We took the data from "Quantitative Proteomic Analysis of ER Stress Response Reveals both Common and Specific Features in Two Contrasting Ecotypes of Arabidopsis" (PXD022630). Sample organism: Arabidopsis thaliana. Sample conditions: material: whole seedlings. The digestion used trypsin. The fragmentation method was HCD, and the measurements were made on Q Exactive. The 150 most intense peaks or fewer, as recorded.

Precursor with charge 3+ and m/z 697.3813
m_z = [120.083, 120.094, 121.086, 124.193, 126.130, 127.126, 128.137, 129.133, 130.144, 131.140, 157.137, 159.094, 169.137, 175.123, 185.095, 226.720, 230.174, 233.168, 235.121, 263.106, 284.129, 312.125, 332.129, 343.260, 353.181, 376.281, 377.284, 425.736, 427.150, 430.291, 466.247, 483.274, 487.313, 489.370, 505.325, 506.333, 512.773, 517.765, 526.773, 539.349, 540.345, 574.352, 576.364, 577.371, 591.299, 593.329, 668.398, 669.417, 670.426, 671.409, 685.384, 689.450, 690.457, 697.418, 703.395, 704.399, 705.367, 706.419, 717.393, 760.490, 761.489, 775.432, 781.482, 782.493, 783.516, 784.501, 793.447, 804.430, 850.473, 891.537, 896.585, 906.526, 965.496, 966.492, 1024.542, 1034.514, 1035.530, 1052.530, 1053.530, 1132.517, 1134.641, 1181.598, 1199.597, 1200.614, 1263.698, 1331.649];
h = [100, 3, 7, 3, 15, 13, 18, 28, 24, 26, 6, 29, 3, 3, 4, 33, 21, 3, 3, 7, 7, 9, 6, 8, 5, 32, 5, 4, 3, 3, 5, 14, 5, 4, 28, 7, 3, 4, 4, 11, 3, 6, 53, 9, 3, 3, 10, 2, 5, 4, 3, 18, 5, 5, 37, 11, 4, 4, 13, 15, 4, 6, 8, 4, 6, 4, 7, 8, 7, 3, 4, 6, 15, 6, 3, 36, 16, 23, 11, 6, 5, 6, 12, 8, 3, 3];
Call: (tmt)-LSGSEFDSFMAIAEK(tmt)
Conf.: 0.99
Modified residues: a TMT 6/10/11-plex tag on the N-terminus and a TMT 6/10/11-plex tag on K15
Molecular formula: C88[13C]8H150N18[15N]2O29S
Calculated mass: 2089.0807 Da
Error: +19.8 ppm
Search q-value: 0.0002
Residues the ladder does not order: none
Peak identities: F immonium (120.083) | F immonium M+1 (121.086) | reporter (126.130) | reporter (127.126) | reporter (128.137) | reporter (129.133) | reporter (130.144) | reporter (131.140) | whole tag (230.174) | int. FD (263.106) | b1+ (343.260) | y1+ (376.281) | y1+ M+1 (377.284) | b2+ (430.291) | b3+ (487.313) | y2+ (505.325) | y2+ M+1 (506.333) | b4+ (574.352) | y3+ (576.364) | y3+ M+1 (577.371) | b5-H2O+ (685.384) | y4+ (689.450) | y4+ M+1 (690.457) | b5+ (703.395) | b5+ M+1 (704.399) | y5+ (760.490) | y5+ M+1 (761.489) | b6+ (850.473) | y6+ (891.537) | b7+ (965.496) | b7+ M+1 (966.492) | a8+ (1024.542) | b8-H2O+ (1034.514) | b8-H2O+ M+1 (1035.530) | b8+ (1052.530) | b8+ M+1 (1053.530) | b9-H2O+ (1181.598) | b9+ (1199.597) | b9+ M+1 (1200.614)